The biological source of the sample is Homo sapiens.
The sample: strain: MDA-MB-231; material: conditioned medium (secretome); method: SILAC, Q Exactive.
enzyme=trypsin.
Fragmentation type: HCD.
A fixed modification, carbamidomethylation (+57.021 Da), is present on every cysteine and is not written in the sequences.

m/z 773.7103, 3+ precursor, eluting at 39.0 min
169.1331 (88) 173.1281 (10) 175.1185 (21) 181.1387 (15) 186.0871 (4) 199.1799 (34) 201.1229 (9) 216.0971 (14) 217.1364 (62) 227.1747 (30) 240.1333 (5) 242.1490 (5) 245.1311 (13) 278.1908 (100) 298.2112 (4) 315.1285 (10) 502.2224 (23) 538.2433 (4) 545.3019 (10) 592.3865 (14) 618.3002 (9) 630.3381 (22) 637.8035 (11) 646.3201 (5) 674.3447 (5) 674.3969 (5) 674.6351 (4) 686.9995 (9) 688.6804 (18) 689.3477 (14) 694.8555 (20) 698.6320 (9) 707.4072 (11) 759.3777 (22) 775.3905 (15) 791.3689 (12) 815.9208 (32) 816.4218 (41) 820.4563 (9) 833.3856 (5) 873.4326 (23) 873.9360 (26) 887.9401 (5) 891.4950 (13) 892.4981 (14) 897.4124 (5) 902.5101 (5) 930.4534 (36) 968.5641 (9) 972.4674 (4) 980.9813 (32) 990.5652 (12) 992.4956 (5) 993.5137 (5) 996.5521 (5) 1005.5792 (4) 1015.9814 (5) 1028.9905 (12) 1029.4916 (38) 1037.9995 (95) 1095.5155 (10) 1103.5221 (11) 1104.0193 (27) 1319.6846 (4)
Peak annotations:
- y1, 175.1185
- y4, 545.3019
- y5, 674.3447
- y6, 775.3905
- y10(2+), 630.3381
- y11(2+), 694.8555
- y12(2+), 759.3777
- y13(2+), 815.9208
- y14(2+), 873.4326
- y15(2+), 930.4534
- y16(2+), 980.9813
- y17(2+), 1037.9995
- y18(2+), 1103.5221
- b2, 245.1311
- y16-NH3(2+), 972.4674
- y17-H2O(2+), 1028.9905
- y17-NH3(2+), 1029.4916
- a2, 217.1364
- internal-NT, 216.0971
- internal-QL, 242.1490
- internal-EESR, 502.2224
- y13(2+) 13C, 816.4218
- y14(2+) 13C, 873.9360
- y18(2+) 13C, 1104.0193
Peptide call: LMNTNDLEESRQLTEEIQR 0.99
Molecular formula: C94H159N29O37S | Calculated mass: 2318.1172 Da | Mass error: -3.5 ppm | Explained intensity: 53% | Protein's organism: Homo sapiens | Observed mass: 2318.109 Da | Residues whose order the peaks leave open: S10-L13, E16-Q18